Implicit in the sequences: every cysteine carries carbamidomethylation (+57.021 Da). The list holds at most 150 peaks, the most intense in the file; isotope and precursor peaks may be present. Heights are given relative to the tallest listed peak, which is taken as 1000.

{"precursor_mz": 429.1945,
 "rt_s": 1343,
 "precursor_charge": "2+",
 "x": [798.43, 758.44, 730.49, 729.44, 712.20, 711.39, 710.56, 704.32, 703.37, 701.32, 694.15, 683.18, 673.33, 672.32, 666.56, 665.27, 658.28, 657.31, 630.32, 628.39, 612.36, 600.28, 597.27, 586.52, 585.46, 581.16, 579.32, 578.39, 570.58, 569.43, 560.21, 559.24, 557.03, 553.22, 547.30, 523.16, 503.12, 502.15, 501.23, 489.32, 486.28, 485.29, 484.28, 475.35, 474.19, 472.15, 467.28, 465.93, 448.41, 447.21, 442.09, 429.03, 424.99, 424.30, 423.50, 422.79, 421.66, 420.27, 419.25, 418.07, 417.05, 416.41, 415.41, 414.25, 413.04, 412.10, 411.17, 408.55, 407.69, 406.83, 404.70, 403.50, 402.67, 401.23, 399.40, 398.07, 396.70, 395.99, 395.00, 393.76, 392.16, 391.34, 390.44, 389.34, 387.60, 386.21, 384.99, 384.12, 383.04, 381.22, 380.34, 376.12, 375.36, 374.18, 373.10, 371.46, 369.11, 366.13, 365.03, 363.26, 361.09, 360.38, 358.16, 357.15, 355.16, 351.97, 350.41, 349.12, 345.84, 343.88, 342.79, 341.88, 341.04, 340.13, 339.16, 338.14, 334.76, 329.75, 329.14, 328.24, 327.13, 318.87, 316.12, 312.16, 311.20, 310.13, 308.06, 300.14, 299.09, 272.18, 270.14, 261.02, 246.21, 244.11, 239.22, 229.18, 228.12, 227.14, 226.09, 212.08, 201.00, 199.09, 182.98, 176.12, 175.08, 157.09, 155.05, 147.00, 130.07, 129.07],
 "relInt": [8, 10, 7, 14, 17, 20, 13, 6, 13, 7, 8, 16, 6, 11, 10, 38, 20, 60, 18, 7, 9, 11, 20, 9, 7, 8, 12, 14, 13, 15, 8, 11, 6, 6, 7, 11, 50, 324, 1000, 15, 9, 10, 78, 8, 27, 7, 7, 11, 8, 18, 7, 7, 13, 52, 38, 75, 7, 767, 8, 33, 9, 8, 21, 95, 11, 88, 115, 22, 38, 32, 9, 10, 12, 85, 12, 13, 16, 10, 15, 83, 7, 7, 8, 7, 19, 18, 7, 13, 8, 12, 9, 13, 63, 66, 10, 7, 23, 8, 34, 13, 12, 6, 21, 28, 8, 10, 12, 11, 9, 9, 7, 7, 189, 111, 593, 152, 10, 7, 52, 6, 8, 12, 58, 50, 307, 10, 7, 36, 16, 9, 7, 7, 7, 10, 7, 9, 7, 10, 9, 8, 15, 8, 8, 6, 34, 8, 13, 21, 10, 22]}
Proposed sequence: EAGVYM[Dioxidation]R
Conf.: 90%
Alternative assignments: none found
PTMs: dioxidation on M6; Chemical formula: C35H56N10O13S; Calculated mass: 856.3749 Da; Precursor mass error: -0.5 ppm; Backbone bonds with an ion: 4 of 6; Protein match: Large ribosomal subunit protein uL10 (rplJ, P0A7J5); Position in protein: 47-53; Species: Escherichia coli; Measured neutral mass: 856.374 Da; Residues whose order the peaks leave open: E1-A2, G3-V4
Fragment assignments: 175.08: y1; 338.14: y2; 501.23: y3; 657.31: y5; 357.15: b4; 484.28: y3-NH3; 711.39: y6-NH3; 339.16: b4-H2O; 665.27: b6-H2O; 420.27: precursor-H2O++; 485.29: y3-NH3 iso1; 502.15: y3 iso1; 658.28: y5 iso1

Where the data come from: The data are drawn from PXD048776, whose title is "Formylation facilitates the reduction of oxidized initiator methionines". This one is from Escherichia coli. Sample conditions: method: C18 nanoLC, Orbitrap Fusion Lumos, positive mode, DDA CID. Digest: trypsin. Spectra were acquired by CID fragmentation. Expect fragment mass errors of up to 0.5 m/z.